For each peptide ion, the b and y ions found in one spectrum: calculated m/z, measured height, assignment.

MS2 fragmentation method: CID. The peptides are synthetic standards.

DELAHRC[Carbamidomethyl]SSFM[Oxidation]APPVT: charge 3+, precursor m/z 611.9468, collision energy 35
857.887(100)[b15++] 759.827(87)[b13++]
703.321(67)[y12++] 711.300(15)[b12++]
602.264(15)[b10++] 219.134(9)[y2+]
675.782(5)[b11++] 795.382(4)[y14++]
413.239(4)[y4+] 528.730(2)[b9++]
738.840(2)[y13++] 859.903(2)[y15++]
778.380(1)[y7+] 485.214(1)[b8++]
484.277(1)[y5+] 631.312(1)[y6+]
865.412(1)[y8+] 245.077(1)[b2+]
358.161(1)[b3+] 882.389(1)[b7+]
316.187(1)[y3+] 429.198(1)[b4+]
952.444(1)[y9+] 1056.453(1)[b9+]
969.421(1)[b8+] 1112.475(1)[y10+]
1421.594(1)[b12+] 1350.557(1)[b11+]

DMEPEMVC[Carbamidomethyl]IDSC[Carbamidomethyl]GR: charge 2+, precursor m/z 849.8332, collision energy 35
662.278(100)[y11++] 867.345(41)[y7+]
832.322(31)[b7+] 1323.549(22)[y11+]
594.230(15)[y5+] 966.413(14)[y8+]
733.253(10)[b6+] 1105.436(8)[b9+]
726.799(8)[y12++] 479.203(7)[y4+]
1097.454(7)[y9+] 707.314(6)[y6+]
376.117(4)[b3+] 992.352(4)[b8+]
1220.463(4)[b10+] 602.213(2)[b5+]
392.171(2)[y3+] 792.320(2)[y13++]
1307.495(1)[b11+] 1452.592(1)[y12+]
1467.526(1)[b12+] 1226.496(1)[y10+]
473.170(1)[b4+] 1524.547(1)[b13+]
247.075(1)[b2+] 613.752(1)[y10++]
483.710(1)[y8++] 549.230(1)[y9++]
434.176(1)[y7++]

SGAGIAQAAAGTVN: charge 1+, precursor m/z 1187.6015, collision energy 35
1055.548(100)[b13+] 798.410(56)[b10+]
956.480(46)[b12+] 727.373(37)[b9+]
855.432(23)[b11+] 656.336(22)[b8+]
731.368(11)[y8+] 802.405(10)[y9+]
603.310(9)[y7+] 585.299(9)[b7+]
457.241(5)[b6+] 972.511(5)[y11+]
532.273(4)[y6+] 1043.548(2)[y12+]
386.203(1)[b5+] 461.235(1)[y5+]
915.489(1)[y10+] 1100.569(1)[y13+]
390.198(1)[y4+] 333.177(1)[y3+]

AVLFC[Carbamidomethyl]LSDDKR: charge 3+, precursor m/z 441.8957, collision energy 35
577.287(100)[y9++] 520.745(16)[y8++]
171.113(8)[b2+] 284.197(2)[b3+]
626.821(1)[y10++] 303.214(1)[y2+]
418.241(1)[y3+] 431.265(1)[b4+]
267.138(1)[y4++] 447.211(1)[y7++]
310.654(1)[y5++] 620.300(1)[y5+]
209.624(1)[y3++] 591.296(1)[b5+]
367.196(1)[y6++] 175.119(1)[y1+]
1021.466(1)[b9+] 791.412(1)[b7+]
152.111(1)[y2++] 533.268(1)[y4+]
733.384(1)[y6+] 704.380(1)[b6+]
893.415(1)[y7+] 906.439(1)[b8+]
575.284(1)[b10++]

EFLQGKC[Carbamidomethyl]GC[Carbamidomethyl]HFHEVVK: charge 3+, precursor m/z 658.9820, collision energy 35
729.342(100)[y12++] 849.914(63)[y14++]
914.917(57)[b15++] 793.372(29)[y13++]
636.784(24)[y10++] 865.382(24)[b14++]
611.351(16)[y5+] 815.848(14)[b13++]
556.769(12)[y9++] 277.118(11)[b2+]
758.420(10)[y6+] 448.243(9)[y7++]
345.250(8)[y3+] 700.832(7)[y11++]
923.448(5)[y15++] 751.327(5)[b12++]
609.263(5)[b10++] 528.258(5)[y8++]
246.181(5)[y2+] 474.292(4)[y4+]
895.478(4)[y7+] 390.202(3)[b3+]
682.797(3)[b11++] 518.261(2)[b4+]
1080.460(2)[b9+] 863.408(2)[b7+]
575.282(2)[b5+] 432.208(1)[b7++]
703.377(1)[b6+] 1055.509(1)[y8+]
1272.561(1)[y10+] 379.713(1)[y6++]
1112.531(1)[y9+] 352.192(1)[b6++]
920.429(1)[b8+] 1217.519(1)[b10+]
306.179(1)[y5++] 1364.587(1)[b11+]
237.650(1)[y4++] 1457.678(1)[y12+]